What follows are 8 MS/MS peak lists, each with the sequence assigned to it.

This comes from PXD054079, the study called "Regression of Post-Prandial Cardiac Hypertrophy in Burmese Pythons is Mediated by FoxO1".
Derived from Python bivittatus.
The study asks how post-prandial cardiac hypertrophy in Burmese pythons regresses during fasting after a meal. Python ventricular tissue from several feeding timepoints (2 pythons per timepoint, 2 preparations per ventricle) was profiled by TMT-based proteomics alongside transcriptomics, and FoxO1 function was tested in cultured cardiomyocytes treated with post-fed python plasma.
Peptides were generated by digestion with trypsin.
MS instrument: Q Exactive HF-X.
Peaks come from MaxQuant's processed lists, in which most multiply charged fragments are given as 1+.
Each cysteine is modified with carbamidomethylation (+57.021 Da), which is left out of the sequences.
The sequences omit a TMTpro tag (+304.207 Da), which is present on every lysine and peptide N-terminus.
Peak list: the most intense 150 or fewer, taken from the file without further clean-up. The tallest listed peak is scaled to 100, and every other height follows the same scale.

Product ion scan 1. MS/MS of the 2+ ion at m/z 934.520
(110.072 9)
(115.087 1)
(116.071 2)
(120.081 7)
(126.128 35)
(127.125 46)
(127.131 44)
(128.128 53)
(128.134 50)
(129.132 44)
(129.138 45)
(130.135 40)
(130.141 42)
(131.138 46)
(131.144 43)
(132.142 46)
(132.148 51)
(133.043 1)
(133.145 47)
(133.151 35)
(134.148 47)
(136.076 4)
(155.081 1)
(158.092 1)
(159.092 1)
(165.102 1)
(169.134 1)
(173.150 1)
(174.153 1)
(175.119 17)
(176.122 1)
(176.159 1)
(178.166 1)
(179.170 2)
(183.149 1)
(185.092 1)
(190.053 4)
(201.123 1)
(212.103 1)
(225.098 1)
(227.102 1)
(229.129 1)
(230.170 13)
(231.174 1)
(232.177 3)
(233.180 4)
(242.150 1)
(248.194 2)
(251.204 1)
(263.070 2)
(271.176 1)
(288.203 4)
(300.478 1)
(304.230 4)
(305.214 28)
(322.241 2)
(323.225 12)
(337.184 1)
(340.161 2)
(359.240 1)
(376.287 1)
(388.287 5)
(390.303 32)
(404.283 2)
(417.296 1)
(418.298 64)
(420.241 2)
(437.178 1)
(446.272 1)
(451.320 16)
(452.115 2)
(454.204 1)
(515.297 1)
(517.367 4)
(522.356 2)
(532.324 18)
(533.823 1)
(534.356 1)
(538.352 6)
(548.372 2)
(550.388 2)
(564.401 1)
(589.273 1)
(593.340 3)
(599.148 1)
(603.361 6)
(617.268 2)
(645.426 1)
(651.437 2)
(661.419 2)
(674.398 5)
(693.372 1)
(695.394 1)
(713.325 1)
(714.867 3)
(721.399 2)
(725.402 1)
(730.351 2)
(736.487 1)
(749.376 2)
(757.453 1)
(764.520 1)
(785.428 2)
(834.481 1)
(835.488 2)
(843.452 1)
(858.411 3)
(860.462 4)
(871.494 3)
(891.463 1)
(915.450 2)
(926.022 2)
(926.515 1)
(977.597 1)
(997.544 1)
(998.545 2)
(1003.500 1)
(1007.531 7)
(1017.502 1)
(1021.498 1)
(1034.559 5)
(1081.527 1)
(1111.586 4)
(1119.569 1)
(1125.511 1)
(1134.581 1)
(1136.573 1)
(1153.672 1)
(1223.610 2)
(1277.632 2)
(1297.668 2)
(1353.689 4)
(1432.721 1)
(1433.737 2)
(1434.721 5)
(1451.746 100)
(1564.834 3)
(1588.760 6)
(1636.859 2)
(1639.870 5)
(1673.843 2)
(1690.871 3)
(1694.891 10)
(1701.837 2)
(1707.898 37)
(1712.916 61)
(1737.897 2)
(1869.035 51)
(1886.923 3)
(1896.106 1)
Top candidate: LPGGQNYLQFSALR
Conf.: secure
Modifications: only the fixed ones | Chemical formula: C79[13C]7H135N21[15N]2O23 | Source protein: E3 ubiquitin-protein ligase HUWE1 (HUWE1, A0A9F5J1J0) | Species: Python bivittatus
Fragment annotation:
418.298 b1
128.128 reporter
132.148 reporter
128.134 reporter
133.145 reporter
134.148 reporter
131.138 reporter
132.142 reporter
127.125 reporter
129.138 reporter
127.131 reporter
129.132 reporter
131.144 reporter
130.141 reporter
130.135 reporter
133.151 reporter
126.128 reporter
390.303 a1
305.214 intact tag
175.119 y1
120.081 imm(F)
1034.559 b7
1353.689 y12
288.203 y2
136.076 imm(Y)
1111.586 y9
871.494 b6
593.340 y5
721.399 y6
617.268 internal PGGQNY
340.161 internal PGGQ
834.481 y7
176.122 y1 M+1
158.092 y1-NH3
271.176 y2-NH3
446.272 y4
997.544 y8
212.103 internal PGG
359.240 y3
454.204 internal PGGQN
757.453 b5
1432.721 y13-H2O

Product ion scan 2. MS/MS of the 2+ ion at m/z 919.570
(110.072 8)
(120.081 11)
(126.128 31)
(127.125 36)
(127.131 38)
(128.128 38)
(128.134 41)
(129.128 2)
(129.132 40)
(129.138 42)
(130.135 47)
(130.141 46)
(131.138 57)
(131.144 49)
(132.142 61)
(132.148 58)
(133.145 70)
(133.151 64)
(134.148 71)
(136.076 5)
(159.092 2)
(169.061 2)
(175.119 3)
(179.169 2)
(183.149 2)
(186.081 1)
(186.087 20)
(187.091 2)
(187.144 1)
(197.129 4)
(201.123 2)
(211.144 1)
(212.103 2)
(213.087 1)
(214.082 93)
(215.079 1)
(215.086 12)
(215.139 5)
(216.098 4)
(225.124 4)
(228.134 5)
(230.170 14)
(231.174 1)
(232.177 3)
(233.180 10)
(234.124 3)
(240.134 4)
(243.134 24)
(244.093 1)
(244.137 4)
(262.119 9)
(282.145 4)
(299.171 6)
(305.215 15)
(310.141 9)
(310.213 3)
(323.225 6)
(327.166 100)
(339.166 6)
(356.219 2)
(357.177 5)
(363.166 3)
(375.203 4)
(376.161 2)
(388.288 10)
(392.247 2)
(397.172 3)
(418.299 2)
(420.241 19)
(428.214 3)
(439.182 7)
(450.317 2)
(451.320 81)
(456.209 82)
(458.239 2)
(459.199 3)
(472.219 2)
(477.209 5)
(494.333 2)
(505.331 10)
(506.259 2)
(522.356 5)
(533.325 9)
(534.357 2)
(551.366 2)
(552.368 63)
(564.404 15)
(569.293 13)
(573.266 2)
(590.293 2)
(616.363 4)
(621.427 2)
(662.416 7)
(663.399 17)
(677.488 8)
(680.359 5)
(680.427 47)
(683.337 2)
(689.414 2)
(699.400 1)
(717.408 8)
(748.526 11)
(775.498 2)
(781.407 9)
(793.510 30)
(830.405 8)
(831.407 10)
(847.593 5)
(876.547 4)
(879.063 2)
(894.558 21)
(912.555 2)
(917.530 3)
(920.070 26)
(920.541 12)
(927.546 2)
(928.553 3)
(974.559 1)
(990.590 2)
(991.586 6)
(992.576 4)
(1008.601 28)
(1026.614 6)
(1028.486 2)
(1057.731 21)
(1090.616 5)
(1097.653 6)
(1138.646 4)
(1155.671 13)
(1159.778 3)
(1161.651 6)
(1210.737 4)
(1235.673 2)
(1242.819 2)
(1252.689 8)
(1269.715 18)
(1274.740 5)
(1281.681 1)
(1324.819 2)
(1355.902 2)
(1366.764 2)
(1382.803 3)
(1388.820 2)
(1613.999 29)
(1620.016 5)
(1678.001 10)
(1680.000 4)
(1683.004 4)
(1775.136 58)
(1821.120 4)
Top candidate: DIM[+15.9949]TPLVALLK
Conf.: secure
Modifications: oxidation on M3 | Chemical formula: C72[13C]14H150N14[15N]4O22S | Source protein: HEAT repeat-containing protein 3 (HEATR3, A0A9F5J3D7) | Species: Python bivittatus
Fragment annotation:
451.320 y1
134.148 reporter
133.145 reporter
133.151 reporter
132.142 reporter
132.148 reporter
131.138 reporter
131.144 reporter
130.135 reporter
130.141 reporter
129.138 reporter
128.134 reporter
129.132 reporter
128.128 reporter
127.131 reporter
127.125 reporter
126.128 reporter
1057.731 y7
420.241 b1
305.215 intact tag
564.404 y2
748.526 y4
505.331 a2
533.325 b2
781.407 b4
717.408 b4-CH4SO
677.488 y3
1026.614 b7-CH4SO
1161.651 b8
1097.653 b8-CH4SO
680.359 b3
1090.616 b7
1274.740 b9
847.593 y5
616.363 b3-CH4SO
1210.737 b9-CH4SO
392.247 a1
927.546 b6-CH4SO
129.128 reporter

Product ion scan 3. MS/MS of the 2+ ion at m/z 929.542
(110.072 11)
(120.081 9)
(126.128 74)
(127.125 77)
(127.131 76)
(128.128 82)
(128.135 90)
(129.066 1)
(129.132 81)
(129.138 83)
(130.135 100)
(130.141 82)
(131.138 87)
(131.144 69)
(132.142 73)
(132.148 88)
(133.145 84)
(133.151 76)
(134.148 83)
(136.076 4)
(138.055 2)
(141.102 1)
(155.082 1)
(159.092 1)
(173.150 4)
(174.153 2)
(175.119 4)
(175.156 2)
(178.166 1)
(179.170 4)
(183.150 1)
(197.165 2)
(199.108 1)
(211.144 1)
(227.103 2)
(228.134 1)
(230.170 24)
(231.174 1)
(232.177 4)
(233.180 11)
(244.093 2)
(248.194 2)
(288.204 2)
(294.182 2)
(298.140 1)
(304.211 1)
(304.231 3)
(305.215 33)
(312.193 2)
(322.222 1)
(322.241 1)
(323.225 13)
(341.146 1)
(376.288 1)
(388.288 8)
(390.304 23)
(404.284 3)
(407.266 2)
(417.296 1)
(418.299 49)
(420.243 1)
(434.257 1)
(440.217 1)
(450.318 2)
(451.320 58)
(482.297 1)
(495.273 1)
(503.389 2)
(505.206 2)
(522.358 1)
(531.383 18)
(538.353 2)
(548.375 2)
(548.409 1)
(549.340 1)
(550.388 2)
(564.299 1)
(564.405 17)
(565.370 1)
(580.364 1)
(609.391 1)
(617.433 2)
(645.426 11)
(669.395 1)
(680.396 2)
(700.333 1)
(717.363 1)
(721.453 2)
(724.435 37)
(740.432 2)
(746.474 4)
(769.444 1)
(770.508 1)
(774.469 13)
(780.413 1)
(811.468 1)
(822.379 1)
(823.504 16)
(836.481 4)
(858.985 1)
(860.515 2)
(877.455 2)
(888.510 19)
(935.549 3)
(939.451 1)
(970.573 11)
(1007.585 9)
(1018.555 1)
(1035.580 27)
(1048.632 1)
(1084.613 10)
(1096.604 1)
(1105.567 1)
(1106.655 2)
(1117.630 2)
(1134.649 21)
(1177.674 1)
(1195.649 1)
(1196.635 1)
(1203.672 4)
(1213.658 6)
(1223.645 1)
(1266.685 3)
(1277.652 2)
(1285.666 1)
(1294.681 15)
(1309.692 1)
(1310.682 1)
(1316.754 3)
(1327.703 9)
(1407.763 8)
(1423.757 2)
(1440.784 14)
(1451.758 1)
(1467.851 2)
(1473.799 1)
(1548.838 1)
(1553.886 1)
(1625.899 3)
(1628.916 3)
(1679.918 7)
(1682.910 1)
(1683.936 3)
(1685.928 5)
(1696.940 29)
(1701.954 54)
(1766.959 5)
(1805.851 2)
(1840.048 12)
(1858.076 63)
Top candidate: ILNENFVCIK
Conf.: secure
Modifications: only the fixed ones | Chemical formula: C72[13C]14H142N16[15N]4O22S | Source protein: Spermatogenesis-associated protein 20 (SPATA20, A0A9F2KVE3) | Species: Python bivittatus
Fragment annotation:
130.135 reporter
128.135 reporter
132.148 reporter
131.138 reporter
133.145 reporter
129.138 reporter
134.148 reporter
130.141 reporter
128.128 reporter
129.132 reporter
127.125 reporter
127.131 reporter
133.151 reporter
126.128 reporter
132.142 reporter
131.144 reporter
1858.076 p
451.320 y1
418.299 b1
724.435 y3
305.215 intact tag
1035.580 b6
390.304 a1
1134.649 b7
888.510 b5
531.383 b2
564.405 y2
823.504 y4
1294.681 b8
1440.784 y9
774.469 b4
970.573 y5
645.426 b3
1084.613 y6
1327.703 y8
120.081 imm(F)
1007.585 a6
1407.763 b9
1213.658 y7
746.474 a4
1266.685 a8
1106.655 a7
617.433 a3
860.515 a5
1117.630 b7-NH3
503.389 a2
1277.652 b8-NH3
244.093 internal NE
505.206 internal NENF
1423.757 y9-NH3
1018.555 b6-NH3
1196.635 y7-NH3
1195.649 y7-H2O
1309.692 y8-H2O
228.134 internal LN

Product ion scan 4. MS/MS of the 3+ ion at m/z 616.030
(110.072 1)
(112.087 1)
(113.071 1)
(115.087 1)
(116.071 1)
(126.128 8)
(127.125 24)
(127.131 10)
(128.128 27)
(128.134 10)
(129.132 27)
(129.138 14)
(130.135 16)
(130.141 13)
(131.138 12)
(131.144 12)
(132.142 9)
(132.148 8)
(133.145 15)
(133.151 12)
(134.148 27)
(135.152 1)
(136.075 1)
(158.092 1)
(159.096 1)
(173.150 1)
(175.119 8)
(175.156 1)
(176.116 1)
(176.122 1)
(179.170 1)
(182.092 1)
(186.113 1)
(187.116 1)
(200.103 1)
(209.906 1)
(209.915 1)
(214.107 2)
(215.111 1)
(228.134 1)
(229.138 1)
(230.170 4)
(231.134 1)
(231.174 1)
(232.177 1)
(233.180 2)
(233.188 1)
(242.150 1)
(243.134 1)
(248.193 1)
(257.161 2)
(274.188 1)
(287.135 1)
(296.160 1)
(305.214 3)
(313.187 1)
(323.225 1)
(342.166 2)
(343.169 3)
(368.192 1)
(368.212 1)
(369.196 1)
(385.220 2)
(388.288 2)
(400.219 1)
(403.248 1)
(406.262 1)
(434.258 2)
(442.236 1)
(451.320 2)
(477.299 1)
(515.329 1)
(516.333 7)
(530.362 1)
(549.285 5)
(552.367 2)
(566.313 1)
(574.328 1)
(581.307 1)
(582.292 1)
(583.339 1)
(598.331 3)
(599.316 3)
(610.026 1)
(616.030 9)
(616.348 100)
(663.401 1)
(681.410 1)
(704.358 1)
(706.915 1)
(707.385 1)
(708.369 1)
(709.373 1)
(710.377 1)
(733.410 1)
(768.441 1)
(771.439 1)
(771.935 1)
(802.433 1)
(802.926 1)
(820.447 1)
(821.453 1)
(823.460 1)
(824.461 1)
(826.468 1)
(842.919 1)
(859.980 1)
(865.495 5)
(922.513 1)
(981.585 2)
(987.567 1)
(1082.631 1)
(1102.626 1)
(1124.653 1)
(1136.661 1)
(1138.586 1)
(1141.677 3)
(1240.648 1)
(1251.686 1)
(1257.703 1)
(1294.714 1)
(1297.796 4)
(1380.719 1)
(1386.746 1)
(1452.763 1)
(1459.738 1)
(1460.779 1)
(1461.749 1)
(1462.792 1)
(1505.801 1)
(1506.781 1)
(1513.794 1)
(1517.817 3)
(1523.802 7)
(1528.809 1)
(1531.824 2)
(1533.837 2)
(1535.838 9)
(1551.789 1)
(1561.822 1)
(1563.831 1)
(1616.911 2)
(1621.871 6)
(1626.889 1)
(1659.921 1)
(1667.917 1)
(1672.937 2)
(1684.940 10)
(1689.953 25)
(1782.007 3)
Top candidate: EDKPSETK
Conf.: probable
Modifications: only the fixed ones | Chemical formula: C62[13C]21H139N13[15N]6O26 | Source protein: CapZ-interacting protein-like (LOC103068188, A0A9F2RA12) | Species: Python bivittatus
Fragment annotation:
134.148 reporter
129.132 reporter
128.128 reporter
127.125 reporter
130.135 reporter
133.145 reporter
129.138 reporter
130.141 reporter
133.151 reporter
131.138 reporter
131.144 reporter
127.131 reporter
128.134 reporter
616.030 p+++
132.142 reporter
132.148 reporter
126.128 reporter
549.285 b2
865.495 y5
1297.796 y6
305.214 intact tag
981.585 b3
451.320 y1
552.367 y2
434.258 b1
1294.714 b6
681.410 y3
574.328 b5-H2O++
768.441 y4
406.262 a1
706.915 y7++
583.339 b5++
135.152 reporter
610.026 p-H2O+++
663.401 y3-H2O

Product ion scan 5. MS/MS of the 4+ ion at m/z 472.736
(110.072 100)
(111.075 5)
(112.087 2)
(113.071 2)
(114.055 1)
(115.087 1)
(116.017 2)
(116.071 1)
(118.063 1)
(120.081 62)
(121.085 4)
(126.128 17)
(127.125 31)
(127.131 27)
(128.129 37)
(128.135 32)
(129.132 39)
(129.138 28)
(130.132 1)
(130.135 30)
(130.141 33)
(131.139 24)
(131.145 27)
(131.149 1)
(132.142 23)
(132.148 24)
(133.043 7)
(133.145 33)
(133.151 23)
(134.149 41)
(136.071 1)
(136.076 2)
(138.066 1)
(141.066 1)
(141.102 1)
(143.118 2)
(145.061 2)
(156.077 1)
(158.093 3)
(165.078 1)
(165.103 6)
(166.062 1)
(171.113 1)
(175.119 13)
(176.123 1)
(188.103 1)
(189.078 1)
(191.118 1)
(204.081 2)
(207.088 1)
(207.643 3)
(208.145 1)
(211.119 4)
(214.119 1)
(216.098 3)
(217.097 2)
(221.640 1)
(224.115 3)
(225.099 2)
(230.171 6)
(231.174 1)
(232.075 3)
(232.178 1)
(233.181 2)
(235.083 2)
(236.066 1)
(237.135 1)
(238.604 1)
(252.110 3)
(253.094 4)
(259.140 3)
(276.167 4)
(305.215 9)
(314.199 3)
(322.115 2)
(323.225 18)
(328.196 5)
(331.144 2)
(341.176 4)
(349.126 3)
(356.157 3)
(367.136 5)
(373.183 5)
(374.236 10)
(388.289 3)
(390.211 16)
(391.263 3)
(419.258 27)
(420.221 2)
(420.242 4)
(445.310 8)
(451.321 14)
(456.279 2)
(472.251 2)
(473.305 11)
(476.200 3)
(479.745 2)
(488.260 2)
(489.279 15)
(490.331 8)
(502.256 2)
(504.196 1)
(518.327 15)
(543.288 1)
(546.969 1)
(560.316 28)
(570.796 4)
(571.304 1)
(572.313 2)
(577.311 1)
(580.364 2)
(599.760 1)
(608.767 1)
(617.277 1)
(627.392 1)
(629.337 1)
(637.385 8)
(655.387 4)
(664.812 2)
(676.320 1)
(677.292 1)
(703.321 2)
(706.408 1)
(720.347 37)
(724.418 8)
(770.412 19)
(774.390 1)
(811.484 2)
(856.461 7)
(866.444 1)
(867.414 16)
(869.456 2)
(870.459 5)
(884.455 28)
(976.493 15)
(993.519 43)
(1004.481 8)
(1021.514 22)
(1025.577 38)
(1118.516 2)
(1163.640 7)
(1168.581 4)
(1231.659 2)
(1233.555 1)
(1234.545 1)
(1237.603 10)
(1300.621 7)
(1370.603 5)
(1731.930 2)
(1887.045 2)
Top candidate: NVHDNHFCAVNTR
Conf.: secure
Modifications: only the fixed ones | Chemical formula: C73[13C]7H123N25[15N]2O24S | Source protein: Coronin (CORO2B, A0A9F2WJ83) | Species: Python bivittatus
Fragment annotation:
110.072 imm(H)
120.081 imm(F)
993.519 a6
134.149 reporter
129.132 reporter
128.129 reporter
720.347 y6
133.145 reporter
130.141 reporter
128.135 reporter
127.125 reporter
130.135 reporter
129.138 reporter
560.316 y5
884.455 b5
419.258 b1
127.131 reporter
131.145 reporter
132.148 reporter
131.139 reporter
132.142 reporter
133.151 reporter
1021.514 b6
770.412 b4
126.128 reporter
390.211 y3
867.414 y7
518.327 b2
489.279 y4
175.119 y1
305.215 intact tag
490.331 a2
1004.481 y8
133.043 imm(C(cam))
856.461 a5
373.183 y3-NH3
1370.603 y11
111.075 imm(H) M+1
328.196 b3++
367.136 internal HDN
1168.581 b7
253.094 internal HD
276.167 y2
121.085 imm(F) M+1
341.176 b6+++
655.387 b3
232.075 internal CA
391.263 a1
158.093 y1-NH3
224.115 internal NH-CO
259.140 y2-NH3
252.110 internal NH
216.098 internal NT
703.321 y6-NH3
204.081 internal CA-CO
664.812 b8++
331.144 internal CAV
225.099 internal HD-CO
1118.516 y9
143.118 internal AV-CO
112.087 imm(R-NH3)
502.256 b6-H2O++
130.132 reporter
627.392 a3
171.113 internal AV
504.196 internal HDNH
188.103 internal NT-CO
608.767 y10-NH3++
617.277 y10++
677.292 y11-NH3++
1233.555 y10
237.135 internal VH
214.119 internal VN
131.149 reporter
543.288 y5-NH3
176.123 y1 M+1
866.444 b5-H2O

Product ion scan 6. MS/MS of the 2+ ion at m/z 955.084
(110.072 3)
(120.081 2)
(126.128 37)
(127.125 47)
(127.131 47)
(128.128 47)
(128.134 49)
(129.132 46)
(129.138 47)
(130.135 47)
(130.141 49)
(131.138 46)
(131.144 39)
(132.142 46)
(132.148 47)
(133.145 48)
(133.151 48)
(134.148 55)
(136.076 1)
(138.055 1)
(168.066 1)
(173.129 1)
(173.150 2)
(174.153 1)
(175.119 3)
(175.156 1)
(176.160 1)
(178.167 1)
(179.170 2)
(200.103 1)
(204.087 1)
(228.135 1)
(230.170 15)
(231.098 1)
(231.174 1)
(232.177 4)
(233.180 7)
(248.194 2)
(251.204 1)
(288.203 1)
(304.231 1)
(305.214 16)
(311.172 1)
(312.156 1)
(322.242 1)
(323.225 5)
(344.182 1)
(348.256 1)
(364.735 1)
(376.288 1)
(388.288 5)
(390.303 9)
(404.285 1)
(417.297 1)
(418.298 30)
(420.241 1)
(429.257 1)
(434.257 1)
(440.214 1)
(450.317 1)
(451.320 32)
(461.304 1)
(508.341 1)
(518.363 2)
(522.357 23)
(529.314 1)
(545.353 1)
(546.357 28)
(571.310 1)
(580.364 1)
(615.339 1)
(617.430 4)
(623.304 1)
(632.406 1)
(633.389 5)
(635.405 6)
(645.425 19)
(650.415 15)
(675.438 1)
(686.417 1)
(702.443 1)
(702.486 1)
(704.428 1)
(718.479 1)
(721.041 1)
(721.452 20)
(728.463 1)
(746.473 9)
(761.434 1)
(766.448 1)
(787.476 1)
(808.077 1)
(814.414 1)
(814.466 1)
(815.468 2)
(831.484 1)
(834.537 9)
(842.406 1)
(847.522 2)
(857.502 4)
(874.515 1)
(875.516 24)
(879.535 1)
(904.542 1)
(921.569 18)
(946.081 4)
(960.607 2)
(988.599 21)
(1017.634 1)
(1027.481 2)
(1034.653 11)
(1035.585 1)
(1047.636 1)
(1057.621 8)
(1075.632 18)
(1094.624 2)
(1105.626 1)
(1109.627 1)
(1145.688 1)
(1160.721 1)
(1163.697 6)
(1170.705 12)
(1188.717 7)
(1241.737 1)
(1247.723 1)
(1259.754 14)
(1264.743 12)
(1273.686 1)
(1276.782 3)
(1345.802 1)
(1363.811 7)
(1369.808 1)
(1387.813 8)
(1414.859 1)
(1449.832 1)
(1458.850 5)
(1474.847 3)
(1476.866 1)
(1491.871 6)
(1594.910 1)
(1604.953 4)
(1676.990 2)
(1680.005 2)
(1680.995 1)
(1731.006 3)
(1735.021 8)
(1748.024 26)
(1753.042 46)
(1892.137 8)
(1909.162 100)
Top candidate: LQVTELSLAQAK
Conf.: secure
Modifications: only the fixed ones | Chemical formula: C73[13C]14H151N17[15N]4O25 | Source protein: Plectin isoform X1 (LOC103048428, A0A9F3QTW4) | Species: Python bivittatus
Fragment annotation:
1909.162 p
134.148 reporter
130.141 reporter
128.134 reporter
133.145 reporter
133.151 reporter
130.135 reporter
127.131 reporter
132.148 reporter
128.128 reporter
127.125 reporter
129.138 reporter
131.138 reporter
129.132 reporter
132.142 reporter
131.144 reporter
126.128 reporter
451.320 y1
418.298 b1
546.357 b2
875.516 b5
522.357 y2
988.599 b6
721.452 y4
645.425 b3
1075.632 b7
921.569 y6
305.214 intact tag
650.415 y3
1259.754 b9
1264.743 y9
1170.705 b8-H2O
1034.653 y7
834.537 y5
390.303 a1
746.473 b4
1057.621 b7-H2O
1387.813 b10
1188.717 b8
1363.811 y10
1491.871 y11
1163.697 y8
1458.850 b11
633.389 y3-NH3
857.502 b5-H2O
946.081 p-H2O++
617.430 a3
1474.847 y11-NH3
847.522 a5
960.607 a6
518.363 a2
728.463 b4-H2O
1345.802 y10-H2O
1047.636 a7
1247.723 y9-NH3
632.406 y3-H2O
1145.688 y8-H2O
1160.721 a8
718.479 a4
344.182 internal TEL
231.098 internal TE
228.135 internal QV
904.542 y6-NH3
1369.808 b10-H2O
1241.737 b9-H2O
200.103 internal AQ
704.428 y4-NH3
1017.634 y7-NH3

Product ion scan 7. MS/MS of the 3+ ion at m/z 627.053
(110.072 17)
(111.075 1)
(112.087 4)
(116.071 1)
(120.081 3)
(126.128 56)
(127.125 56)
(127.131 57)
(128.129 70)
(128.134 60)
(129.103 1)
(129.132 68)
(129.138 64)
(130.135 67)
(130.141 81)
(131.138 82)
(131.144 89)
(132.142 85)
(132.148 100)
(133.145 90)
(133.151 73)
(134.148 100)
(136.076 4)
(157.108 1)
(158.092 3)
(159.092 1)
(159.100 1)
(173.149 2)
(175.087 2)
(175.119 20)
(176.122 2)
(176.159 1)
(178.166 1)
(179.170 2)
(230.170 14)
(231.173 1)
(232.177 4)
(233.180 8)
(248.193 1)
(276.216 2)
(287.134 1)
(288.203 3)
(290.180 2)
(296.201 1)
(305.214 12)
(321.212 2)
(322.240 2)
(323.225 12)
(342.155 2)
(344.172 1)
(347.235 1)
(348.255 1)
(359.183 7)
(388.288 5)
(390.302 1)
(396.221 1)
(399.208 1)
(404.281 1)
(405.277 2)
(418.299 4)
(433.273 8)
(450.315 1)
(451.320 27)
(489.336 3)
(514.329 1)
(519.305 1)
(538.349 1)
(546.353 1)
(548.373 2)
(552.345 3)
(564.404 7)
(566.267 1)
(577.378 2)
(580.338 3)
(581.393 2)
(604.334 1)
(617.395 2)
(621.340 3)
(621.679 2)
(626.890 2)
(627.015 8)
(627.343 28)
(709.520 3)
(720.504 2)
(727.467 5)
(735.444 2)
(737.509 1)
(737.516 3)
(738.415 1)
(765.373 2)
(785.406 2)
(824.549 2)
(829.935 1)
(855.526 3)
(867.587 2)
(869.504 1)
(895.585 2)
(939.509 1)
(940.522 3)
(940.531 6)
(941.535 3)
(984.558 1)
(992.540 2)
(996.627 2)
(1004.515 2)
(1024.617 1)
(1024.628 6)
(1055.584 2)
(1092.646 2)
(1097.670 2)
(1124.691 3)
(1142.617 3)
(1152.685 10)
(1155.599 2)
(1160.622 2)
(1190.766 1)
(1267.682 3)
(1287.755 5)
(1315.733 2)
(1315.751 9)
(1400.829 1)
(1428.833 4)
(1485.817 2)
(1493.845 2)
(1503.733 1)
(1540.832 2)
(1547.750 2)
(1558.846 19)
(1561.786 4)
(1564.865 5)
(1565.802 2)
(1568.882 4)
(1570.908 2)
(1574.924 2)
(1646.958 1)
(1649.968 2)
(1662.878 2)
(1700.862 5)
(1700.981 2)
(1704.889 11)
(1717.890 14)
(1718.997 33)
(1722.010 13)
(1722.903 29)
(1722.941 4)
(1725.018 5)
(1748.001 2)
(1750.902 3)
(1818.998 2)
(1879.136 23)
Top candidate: KSAEQYIK
Conf.: secure
Modifications: only the fixed ones | Chemical formula: C67[13C]21H146N14[15N]6O23 | Source protein: Endoplasmic reticulum resident protein 29 (ERP29, A0A9F5IU68) | Species: Python bivittatus
Fragment annotation:
132.148 reporter
134.148 reporter
133.145 reporter
131.144 reporter
132.142 reporter
131.138 reporter
130.141 reporter
133.151 reporter
128.129 reporter
129.132 reporter
130.135 reporter
129.138 reporter
128.134 reporter
127.131 reporter
126.128 reporter
127.125 reporter
451.320 y1
1879.136 p
305.214 intact tag
1152.685 b5
1315.751 b6
564.404 y2
1024.628 b4
727.467 y3
1287.755 a6
136.076 imm(Y)
1428.833 b7
1124.691 a5
855.526 y4
709.520 a1
737.516 b1
895.585 b3
996.627 a4
824.549 b2
867.587 a3
1400.829 a7
519.305 y6-H2O++

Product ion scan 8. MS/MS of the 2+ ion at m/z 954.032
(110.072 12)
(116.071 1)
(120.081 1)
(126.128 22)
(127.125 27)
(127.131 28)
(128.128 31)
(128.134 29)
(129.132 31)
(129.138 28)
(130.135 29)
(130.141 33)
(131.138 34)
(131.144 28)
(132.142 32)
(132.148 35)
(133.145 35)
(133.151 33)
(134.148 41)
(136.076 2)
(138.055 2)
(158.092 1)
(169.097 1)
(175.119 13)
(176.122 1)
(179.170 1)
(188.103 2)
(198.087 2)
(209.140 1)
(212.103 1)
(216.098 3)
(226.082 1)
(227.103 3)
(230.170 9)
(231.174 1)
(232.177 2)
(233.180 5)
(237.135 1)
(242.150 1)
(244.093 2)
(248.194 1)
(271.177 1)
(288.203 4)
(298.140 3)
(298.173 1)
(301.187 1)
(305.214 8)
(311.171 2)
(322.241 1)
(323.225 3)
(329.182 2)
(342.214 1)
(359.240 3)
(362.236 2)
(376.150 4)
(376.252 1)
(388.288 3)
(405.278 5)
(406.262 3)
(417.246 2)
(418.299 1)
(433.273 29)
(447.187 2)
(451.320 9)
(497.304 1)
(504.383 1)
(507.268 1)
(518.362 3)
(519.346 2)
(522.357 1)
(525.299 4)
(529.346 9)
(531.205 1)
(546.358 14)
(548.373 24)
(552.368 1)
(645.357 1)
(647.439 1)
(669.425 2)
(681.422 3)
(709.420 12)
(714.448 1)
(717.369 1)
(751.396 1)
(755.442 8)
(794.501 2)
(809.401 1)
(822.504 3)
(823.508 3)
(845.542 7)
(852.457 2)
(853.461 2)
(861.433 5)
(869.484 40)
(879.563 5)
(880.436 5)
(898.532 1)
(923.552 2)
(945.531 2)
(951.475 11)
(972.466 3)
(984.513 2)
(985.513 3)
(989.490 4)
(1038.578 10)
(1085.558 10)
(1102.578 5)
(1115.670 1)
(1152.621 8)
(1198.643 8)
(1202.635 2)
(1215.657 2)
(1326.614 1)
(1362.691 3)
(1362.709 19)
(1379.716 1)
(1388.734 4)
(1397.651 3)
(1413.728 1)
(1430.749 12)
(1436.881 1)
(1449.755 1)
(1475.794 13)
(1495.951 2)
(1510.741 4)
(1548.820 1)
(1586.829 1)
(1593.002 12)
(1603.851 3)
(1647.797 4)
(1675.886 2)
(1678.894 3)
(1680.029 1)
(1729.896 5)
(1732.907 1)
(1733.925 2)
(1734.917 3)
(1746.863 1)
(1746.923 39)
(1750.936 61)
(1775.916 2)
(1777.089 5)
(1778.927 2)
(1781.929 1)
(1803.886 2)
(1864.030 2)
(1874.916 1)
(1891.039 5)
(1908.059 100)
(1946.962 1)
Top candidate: QIYLTDNPEAVAIR
Conf.: secure
Modifications: only the fixed ones | Chemical formula: C79[13C]7H140N20[15N]2O26 | Source protein: DCC-interacting protein 13-beta (APPL2, A0A9F2NQ35) | Species: Python bivittatus
Fragment annotation:
134.148 reporter
869.484 y8
133.145 reporter
132.148 reporter
131.138 reporter
130.141 reporter
133.151 reporter
132.142 reporter
129.132 reporter
128.128 reporter
130.135 reporter
433.273 b1
128.134 reporter
127.131 reporter
131.144 reporter
129.138 reporter
127.125 reporter
126.128 reporter
546.358 b2
175.119 y1
709.420 b3
1085.558 y10
1038.578 b6
529.346 y5
305.214 intact tag
1152.621 b7
755.442 y7
1198.643 y11
405.278 a1
288.203 y2
823.508 b4 M+1
822.504 b4
359.240 y3
298.140 internal PEA
518.362 a2
681.422 a3
853.461 y8-NH3 M+1
923.552 b5
852.457 y8-NH3
136.076 imm(Y)
984.513 y9
1449.755 b10
242.150 internal AVA
342.214 y3-NH3
158.092 y1-NH3
1548.820 b11
271.177 y2-NH3
176.122 y1 M+1